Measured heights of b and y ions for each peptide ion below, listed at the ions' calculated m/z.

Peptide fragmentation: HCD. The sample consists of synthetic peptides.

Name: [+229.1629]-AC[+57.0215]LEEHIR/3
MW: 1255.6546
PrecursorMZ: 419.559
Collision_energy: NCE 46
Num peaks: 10
175.1190 97 y1
213.1346 9 y3++
288.2030 35 y2
301.2073 100 b1
425.2619 24 y3
461.2380 87 b2
554.3045 10 y4
574.3220 8 b3
683.3471 6 y5
703.3646 4 b4

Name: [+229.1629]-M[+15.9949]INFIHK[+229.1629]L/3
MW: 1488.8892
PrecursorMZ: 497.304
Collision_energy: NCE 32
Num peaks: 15
313.7130 58 y3++
370.2550 6 y4++
377.2056 7 b1
443.7892 2 y5++
489.3598 68 y2
490.2897 6 b2
500.8107 1 y6++
501.2756 9 b6++
557.3527 2 y7++
604.3326 35 b3
626.4187 100 y3
739.5027 8 y4
751.4010 42 b4
864.4851 18 b5
886.5712 1 y5

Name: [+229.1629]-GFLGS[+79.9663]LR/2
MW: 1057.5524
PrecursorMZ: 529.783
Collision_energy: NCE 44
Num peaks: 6
175.1190 100 y1
287.1917 25 b1
288.2030 28 y2
434.2601 61 b2
547.3442 43 b3
604.3656 23 b4

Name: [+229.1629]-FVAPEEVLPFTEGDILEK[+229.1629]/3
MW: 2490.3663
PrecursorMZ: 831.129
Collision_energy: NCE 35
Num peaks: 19
376.2757 48 y1
377.2386 8 b1
476.3070 22 b2
505.3183 44 y2
547.3442 71 b3
618.4024 55 y3
644.3969 2 b4
689.3768 8 y10++
731.4865 26 y4
773.4395 24 b5
846.5134 19 y5
902.4821 100 b6
1001.5505 71 b7
1032.5775 16 y7
1114.6345 63 b8
1133.6251 21 y8
1280.6936 6 y9
1358.7557 2 b10
1377.7463 41 y10